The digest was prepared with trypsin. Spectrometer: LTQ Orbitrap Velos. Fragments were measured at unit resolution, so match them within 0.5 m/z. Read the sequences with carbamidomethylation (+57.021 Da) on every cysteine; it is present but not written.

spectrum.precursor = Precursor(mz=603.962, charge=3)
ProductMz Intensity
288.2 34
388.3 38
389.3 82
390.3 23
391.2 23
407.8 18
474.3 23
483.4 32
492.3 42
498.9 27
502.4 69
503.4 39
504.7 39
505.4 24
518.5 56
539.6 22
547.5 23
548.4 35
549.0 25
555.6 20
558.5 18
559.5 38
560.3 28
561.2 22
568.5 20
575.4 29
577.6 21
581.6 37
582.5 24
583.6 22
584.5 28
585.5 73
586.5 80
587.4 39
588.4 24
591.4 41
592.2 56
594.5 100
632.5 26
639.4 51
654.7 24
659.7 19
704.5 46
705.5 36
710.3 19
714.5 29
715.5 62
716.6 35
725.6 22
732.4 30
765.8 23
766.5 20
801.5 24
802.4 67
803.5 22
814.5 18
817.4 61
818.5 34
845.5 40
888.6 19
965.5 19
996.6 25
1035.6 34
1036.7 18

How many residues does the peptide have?
15 amino acid residues.

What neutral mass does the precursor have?
M = (m/z − 1.00728) × 3 = 1808.864 Da.

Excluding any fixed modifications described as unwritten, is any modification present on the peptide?
Modifications to report: none.

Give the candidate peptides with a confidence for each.
1) FNVSVGQIYYFTESR: very high

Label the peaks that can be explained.
586.5  b10²⁺
802.4  y6
639.4  y5
492.3  y4
845.5  b8
504.7  b9²⁺
483.4  y7²⁺
732.4  b7
632.5  y10²⁺
391.2  y3
547.5  b5
474.3  y4-H2O or y7-H2O²⁺
725.6  y12²⁺
803.5  y6 isotope
965.5  y7
710.3  b12²⁺
659.7  b11²⁺

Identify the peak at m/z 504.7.
m/z 504.7 is due to b9²⁺, that is, the first 9 residues (FNVSVGQIY), charge 2+.

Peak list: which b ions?
b5, b7, b8, b9, b10, b11 and b12.

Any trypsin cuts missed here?
No missed sites.